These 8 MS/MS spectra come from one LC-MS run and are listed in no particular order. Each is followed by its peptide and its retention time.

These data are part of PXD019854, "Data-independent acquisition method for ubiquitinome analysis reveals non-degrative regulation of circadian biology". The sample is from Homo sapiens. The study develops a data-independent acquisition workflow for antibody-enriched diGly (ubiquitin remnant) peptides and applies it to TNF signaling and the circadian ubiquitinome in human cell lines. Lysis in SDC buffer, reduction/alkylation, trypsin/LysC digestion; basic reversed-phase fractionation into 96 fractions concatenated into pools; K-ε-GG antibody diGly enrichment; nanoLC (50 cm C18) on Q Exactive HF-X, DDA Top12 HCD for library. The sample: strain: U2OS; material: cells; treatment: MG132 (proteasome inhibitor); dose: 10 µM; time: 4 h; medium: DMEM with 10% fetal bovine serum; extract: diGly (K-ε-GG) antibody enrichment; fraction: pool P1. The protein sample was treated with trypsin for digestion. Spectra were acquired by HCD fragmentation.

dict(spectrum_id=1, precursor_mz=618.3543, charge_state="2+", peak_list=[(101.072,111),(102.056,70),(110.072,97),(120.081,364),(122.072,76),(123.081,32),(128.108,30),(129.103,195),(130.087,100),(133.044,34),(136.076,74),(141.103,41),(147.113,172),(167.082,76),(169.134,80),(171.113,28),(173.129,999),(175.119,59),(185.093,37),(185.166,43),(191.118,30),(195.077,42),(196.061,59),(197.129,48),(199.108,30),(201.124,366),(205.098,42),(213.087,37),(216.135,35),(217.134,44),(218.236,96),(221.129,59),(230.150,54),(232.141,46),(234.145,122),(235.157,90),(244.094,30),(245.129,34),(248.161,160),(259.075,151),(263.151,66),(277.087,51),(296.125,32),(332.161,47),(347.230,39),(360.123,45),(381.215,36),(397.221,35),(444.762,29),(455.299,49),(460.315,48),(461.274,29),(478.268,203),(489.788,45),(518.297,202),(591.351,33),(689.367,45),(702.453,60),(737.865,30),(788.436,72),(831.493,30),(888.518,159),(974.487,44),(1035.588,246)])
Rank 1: TVFGEK[GG]LVTK (high)
Peak assignments:
- immonium E, 102.056
- immonium F, 120.081
- y1-H2O, 129.103
- y1-NH3, 130.087
- y1, 147.113
- a2, 173.129
- b2, 201.124
- int FG, 205.098
- y2-H2O, 230.150
- y2, 248.161
- y3, 347.230
- y7 2+, 444.762
- int K[GG]LV, 455.299
- y4, 460.315
- y8 2+, 518.297
- y5, 702.453
- y6, 831.493
- y7, 888.518
- y8, 1035.588
Eluted at 48.5 min

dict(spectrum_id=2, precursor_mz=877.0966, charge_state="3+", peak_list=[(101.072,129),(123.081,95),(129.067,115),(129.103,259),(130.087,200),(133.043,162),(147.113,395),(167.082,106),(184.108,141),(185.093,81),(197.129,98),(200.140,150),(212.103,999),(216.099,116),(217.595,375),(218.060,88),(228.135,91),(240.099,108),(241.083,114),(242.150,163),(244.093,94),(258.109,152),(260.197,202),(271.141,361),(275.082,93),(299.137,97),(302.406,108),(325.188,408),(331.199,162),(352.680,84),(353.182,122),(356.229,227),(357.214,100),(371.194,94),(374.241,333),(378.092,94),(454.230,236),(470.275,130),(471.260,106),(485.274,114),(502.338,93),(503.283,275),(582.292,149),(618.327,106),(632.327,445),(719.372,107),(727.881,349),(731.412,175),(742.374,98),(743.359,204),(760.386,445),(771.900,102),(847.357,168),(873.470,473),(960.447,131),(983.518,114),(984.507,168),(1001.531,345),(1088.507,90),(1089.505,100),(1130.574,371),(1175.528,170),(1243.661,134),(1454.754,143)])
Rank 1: LK[GG]NC[Carbamidomethyl]GC[Carbamidomethyl]LGASPNLEQLQEENLK (high)
Peak assignments:
- immonium Q, 101.072
- int GA, 129.067
- y1-H2O, 129.103
- y1-NH3, 130.087
- immonium C(cam), 133.043
- y1, 147.113
- int SP-H2O, 167.082
- int PN-CO, 184.108
- int SP, 185.093
- int NL-CO, 200.140
- int PN, 212.103
- int GAS, 216.099
- int C[Carbamidomethyl]G, 218.060
- int NL, 228.135
- int EQ-H2O, 240.099
- int QL, 242.150
- int EN, 244.093
- int EQ, 258.109
- y2, 260.197
- int NC[Carbamidomethyl], 275.082
- int SPN, 299.137
- int PNL, 325.188
- int LEQ-H2O, 353.182
- b2, 356.229
- y3-NH3, 357.214
- int LEQ, 371.194
- y3, 374.241
- int C[Carbamidomethyl]GC[Carbamidomethyl], 378.092
- int PNLE, 454.230
- b3, 470.275
- y4-H2O, 485.274
- y4, 503.283
- int PNLEQ, 582.292
- y5, 632.327
- y12-NH3 2+, 719.372
- y12 2+, 727.881
- y6-H2O, 742.374
- y6-NH3, 743.359
- y6, 760.386
- b6, 847.357
- y7, 873.470
- b7, 960.447
- y8-H2O, 983.518
- y8-NH3, 984.507
- y8, 1001.531
- b9, 1088.507
- b9 M+1, 1089.505
- y9, 1130.574
- b10, 1175.528
- y10, 1243.661
- y12, 1454.754
Eluted at 68.2 min

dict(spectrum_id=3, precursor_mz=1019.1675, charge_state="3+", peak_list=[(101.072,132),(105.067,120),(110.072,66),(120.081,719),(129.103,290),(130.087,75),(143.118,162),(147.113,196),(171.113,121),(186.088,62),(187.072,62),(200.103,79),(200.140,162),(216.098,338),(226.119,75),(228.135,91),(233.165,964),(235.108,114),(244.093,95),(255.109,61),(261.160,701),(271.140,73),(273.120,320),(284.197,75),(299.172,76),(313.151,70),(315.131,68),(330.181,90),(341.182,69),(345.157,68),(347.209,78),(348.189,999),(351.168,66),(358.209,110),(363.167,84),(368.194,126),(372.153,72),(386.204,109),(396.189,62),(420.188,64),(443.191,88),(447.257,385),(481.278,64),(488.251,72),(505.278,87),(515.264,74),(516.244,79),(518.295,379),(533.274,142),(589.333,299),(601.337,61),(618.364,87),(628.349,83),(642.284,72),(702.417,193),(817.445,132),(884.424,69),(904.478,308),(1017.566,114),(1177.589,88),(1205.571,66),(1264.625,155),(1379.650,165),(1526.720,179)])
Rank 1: LFSQGIGGEQAQAK[GG]FDSC[Carbamidomethyl]LSDLAAVSNK (high)
Peak assignments:
- immonium Q, 101.072
- immonium F, 120.081
- y1-H2O, 129.103
- y1-NH3, 130.087
- int GI-CO, 143.118
- y1, 147.113
- int GI, 171.113
- int QG, 186.088
- int GE, 187.072
- int QA, 200.103
- int SQ, 216.098
- int GIG, 228.135
- a2, 233.165
- int FS, 235.108
- int GGE, 244.093
- int SQG-H2O, 255.109
- b2, 261.160
- int AQA, 271.140
- int SQG, 273.120
- int QGI, 299.172
- int GEQ, 315.131
- b3-H2O, 330.181
- int FSQ-H2O, 345.157
- b3, 348.189
- int FSQ, 363.167
- int GGEQ, 372.153
- int SQGI, 386.204
- int FSQG, 420.188
- y4, 447.257
- a5, 505.278
- b5-H2O, 515.264
- b5-NH3, 516.244
- y5, 518.295
- b5, 533.274
- y6, 589.333
- b6-H2O, 628.349
- y7, 702.417
- y8, 817.445
- y9, 904.478
- y10, 1017.566
- y11, 1177.589
- y22 2+, 1205.571
- y12, 1264.625
- y13, 1379.650
- y14, 1526.720
Eluted at 79.4 min

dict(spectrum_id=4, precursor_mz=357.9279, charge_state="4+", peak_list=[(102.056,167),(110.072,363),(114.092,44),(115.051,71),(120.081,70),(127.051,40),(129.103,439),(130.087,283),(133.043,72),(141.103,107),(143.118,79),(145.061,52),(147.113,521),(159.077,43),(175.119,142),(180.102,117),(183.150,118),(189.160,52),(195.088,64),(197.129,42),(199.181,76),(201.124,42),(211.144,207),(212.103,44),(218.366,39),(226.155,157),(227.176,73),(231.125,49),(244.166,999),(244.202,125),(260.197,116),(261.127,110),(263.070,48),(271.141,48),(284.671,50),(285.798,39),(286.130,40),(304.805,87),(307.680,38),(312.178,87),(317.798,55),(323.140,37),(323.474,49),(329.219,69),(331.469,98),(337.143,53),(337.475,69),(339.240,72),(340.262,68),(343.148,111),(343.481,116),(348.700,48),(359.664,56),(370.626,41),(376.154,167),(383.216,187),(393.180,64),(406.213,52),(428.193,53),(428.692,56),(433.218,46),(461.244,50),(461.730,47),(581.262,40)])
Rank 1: LM[Oxidation]DIEDAK[GG]AHR (high)
Peak assignments:
- immonium E, 102.056
- immonium H, 110.072
- y1, 175.119
- b2-CH4SO, 197.129
- b2, 261.127
- y6 3+, 271.141
- y2, 312.178
- y5 2+, 348.700
- b3, 376.154
- y3, 383.216
- y6 2+, 406.213
- y7-H2O 2+, 461.730
Eluted at 22.2 min

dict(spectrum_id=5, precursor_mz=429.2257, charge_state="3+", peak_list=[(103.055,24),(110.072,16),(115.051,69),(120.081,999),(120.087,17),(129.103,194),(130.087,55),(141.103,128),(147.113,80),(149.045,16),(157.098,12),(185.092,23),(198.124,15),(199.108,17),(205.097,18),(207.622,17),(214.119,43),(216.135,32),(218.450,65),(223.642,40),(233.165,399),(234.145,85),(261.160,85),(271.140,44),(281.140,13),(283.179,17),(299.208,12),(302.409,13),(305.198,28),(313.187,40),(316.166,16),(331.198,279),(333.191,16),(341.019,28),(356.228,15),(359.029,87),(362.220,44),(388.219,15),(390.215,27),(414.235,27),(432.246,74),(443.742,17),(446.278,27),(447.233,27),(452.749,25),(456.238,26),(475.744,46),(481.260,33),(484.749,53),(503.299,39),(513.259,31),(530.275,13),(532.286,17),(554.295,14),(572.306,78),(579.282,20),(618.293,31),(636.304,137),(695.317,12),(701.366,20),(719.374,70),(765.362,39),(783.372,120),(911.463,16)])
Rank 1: FLK[GG]FGM[Oxidation]TPSK (high)
Peak assignments:
- immonium F, 120.081
- y1-H2O, 129.103
- y1-NH3, 130.087
- y1, 147.113
- y3-H2O 2+, 157.098
- int PS, 185.092
- int TP, 199.108
- int FG, 205.097
- y4-H2O 2+, 207.622
- y2-H2O, 216.135
- a2, 233.165
- y2, 234.145
- b2, 261.160
- y5-H2O 2+, 281.140
- y3-H2O, 313.187
- y3, 331.198
- int LK[GG], 356.228
- int K[GG]F-CO, 362.220
- int K[GG]F, 390.215
- y4-H2O, 414.235
- y4, 432.246
- int K[GG]FG, 447.233
- y8-CH4SO 2+, 481.260
- b3, 503.299
- y8 2+, 513.259
- y6-CH4SO, 572.306
- y5, 579.282
- y6-H2O, 618.293
- y6, 636.304
- y7-CH4SO, 719.374
- y7-H2O, 765.362
- y7, 783.372
Eluted at 47.4 min

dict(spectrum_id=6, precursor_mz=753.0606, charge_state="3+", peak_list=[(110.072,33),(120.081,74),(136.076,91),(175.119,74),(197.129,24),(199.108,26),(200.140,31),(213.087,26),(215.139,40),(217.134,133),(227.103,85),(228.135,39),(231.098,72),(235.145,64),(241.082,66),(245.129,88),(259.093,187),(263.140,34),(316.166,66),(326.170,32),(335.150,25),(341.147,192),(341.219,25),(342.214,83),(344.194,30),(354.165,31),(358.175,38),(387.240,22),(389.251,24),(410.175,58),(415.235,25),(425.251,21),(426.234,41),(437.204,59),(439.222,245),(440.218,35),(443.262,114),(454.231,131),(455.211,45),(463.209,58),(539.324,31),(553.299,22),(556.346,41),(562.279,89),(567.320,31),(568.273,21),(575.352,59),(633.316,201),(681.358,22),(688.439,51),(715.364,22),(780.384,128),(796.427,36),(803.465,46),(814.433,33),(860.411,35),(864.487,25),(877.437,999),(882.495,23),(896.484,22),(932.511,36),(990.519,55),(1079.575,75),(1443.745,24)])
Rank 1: EEITK[GG]VPENLLPFAVQC[Carbamidomethyl]R (high)
Peak assignments:
- immonium F, 120.081
- y1, 175.119
- int VP, 197.129
- int PE-CO, 199.108
- int NL-CO, 200.140
- int IT, 215.139
- int PF-CO, 217.134
- int PE, 227.103
- int NL, 228.135
- a2, 231.098
- b2-H2O, 241.082
- int PF, 245.129
- b2, 259.093
- int PFA, 316.166
- int VPE, 326.170
- y2, 335.150
- int PEN, 341.147
- int NLL, 341.219
- int K[GG]V, 342.214
- int TK[GG], 344.194
- b3-H2O, 354.165
- int PFAV, 415.235
- int TK[GG]V-H2O, 425.251
- y7 2+, 439.222
- int VPEN, 440.218
- int TK[GG]V, 443.262
- int PENL, 454.231
- b4-H2O, 455.211
- y3, 463.209
- int ITK[GG]V, 556.346
- y4, 562.279
- y5, 633.316
- b5, 715.364
- y6, 780.384
- b6-H2O, 796.427
- b6, 814.433
- y7-NH3, 860.411
- y7, 877.437
- y8, 990.519
- y12, 1443.745
Eluted at 81.7 min

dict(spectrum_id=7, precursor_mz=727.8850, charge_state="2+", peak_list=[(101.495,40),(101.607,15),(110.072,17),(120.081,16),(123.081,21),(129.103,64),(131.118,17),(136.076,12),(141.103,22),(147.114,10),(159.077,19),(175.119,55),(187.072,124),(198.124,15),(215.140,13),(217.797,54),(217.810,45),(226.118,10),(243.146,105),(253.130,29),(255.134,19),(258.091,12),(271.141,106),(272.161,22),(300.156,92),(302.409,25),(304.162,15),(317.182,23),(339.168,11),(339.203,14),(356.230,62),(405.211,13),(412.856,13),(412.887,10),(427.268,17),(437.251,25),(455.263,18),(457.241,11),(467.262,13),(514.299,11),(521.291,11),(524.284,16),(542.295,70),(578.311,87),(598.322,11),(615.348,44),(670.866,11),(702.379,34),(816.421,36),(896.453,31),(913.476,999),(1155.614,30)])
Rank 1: DALK[GG]PNSPLTER (high)
Peak assignments:
- a2, 159.077
- y1, 175.119
- b2, 187.072
- int LT, 215.140
- a3, 272.161
- b3, 300.156
- y2, 304.162
- int LK[GG], 356.230
- y3, 405.211
- int ALK[GG], 427.268
- y8 2+, 457.241
- a4, 514.299
- b4-H2O, 524.284
- b4, 542.295
- y9 2+, 578.311
- y5-NH3, 598.322
- y5, 615.348
- y6, 702.379
- y7, 816.421
- y8-NH3, 896.453
- y8, 913.476
- y9, 1155.614
Eluted at 41.8 min

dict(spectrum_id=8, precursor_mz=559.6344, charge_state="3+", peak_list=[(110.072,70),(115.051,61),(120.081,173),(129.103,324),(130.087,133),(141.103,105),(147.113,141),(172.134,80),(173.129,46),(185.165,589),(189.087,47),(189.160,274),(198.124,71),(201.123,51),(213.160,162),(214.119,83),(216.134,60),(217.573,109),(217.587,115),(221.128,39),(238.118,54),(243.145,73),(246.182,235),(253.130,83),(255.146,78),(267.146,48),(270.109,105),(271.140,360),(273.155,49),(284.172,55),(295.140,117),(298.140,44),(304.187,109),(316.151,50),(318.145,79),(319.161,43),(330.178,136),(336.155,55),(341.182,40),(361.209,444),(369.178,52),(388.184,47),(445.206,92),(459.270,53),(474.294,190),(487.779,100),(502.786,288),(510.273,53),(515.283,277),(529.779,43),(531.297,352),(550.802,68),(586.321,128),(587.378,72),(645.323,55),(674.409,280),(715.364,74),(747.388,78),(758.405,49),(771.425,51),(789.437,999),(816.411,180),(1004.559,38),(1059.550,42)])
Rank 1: IVSTFAK[GG]TEAPGDVK (high)
Peak assignments:
- immonium F, 120.081
- y1-H2O, 129.103
- y1-NH3, 130.087
- y1, 147.113
- a2, 185.165
- b2, 213.160
- y2, 246.182
- int PGD, 270.109
- int EAP, 298.140
- int STF-H2O, 318.145
- int STF, 336.155
- y3, 361.209
- int PGDV, 369.178
- y5, 515.283
- y9 2+, 529.779
- y6, 586.321
- y7, 715.364
- y8, 816.411
Eluted at 46.7 min